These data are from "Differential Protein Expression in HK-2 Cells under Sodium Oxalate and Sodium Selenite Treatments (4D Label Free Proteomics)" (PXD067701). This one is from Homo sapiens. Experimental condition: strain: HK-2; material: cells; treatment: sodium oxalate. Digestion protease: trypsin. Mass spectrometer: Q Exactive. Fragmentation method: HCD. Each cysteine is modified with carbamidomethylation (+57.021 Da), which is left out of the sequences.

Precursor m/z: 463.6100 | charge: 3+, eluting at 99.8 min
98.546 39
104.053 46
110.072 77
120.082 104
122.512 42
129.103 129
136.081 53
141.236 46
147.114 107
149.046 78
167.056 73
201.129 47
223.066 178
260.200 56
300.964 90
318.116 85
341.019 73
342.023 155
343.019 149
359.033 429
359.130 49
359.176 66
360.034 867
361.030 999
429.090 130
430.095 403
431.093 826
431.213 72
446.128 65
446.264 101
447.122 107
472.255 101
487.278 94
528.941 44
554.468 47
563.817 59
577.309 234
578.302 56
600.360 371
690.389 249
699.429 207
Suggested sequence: KPGGFLVIMDALK
ID confidence: 0.99
Other candidates: none
PTMs: none
Chemical formula: C65H109N15O16S
Calculated monoisotopic mass: 1387.7897 Da
Protein's organism: Homo sapiens
Ions assigned: Imm-M = 104.053, Imm-F = 120.082, y1-H2O = 129.103, y1 = 147.114, y2 = 260.200, MDA internal = 318.116, PGGF internal = 359.176, y4 = 446.264, b5 = 487.278, y5 = 577.309, b6 = 600.360, y6 = 690.389, b7 = 699.429